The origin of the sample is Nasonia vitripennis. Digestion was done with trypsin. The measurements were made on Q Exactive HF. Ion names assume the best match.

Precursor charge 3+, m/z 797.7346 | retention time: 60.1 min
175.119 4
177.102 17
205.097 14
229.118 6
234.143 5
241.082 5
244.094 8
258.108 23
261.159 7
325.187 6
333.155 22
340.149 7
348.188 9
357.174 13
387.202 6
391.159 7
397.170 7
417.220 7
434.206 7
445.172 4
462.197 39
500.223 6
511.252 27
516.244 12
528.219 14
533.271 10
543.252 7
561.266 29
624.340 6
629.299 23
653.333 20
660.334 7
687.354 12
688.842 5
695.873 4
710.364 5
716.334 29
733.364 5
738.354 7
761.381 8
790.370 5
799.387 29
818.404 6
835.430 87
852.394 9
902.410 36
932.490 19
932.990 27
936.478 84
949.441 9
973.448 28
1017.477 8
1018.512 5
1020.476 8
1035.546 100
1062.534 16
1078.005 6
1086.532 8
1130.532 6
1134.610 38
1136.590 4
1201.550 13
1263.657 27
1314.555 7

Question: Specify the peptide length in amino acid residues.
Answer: 21 amino acid residues.

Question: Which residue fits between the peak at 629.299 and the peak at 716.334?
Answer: Spacing 87.035 -> serine (S), residue mass 87.032.

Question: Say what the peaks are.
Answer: y1 +R 175.119, y3 +NQ 417.220, y5 +PD 629.299, y6 +S 716.334, y7 +W 902.410, y8 +A 973.448, y9 +I 1086.532, y10 +D 1201.550, y17 2+ 932.490, b2 +NE 244.094, b3 +F 391.159, b4 +H 528.219, b6 +PI 738.354, b8 +GG 852.394, b9 +P 949.441, b10 +I 1062.534, b12 2+ +KD 653.333, a4 500.223, a6 710.364, PIGG internal 325.187, y17 2+ 13C 932.990

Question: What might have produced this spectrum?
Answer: NEFHPIGGPIKDIAWSPDNQR (0.99)
Probably mixed in: GFQEVVTPNIYNSK [z=2] - b2 205.097, y2 234.143, b3 333.155, y3 348.188, b4 462.197, y4 511.252, b5 561.266, b6 660.334, b7 761.381, y7 835.430, y8 936.478, y9 1035.546, y10 1134.610, y11 1263.657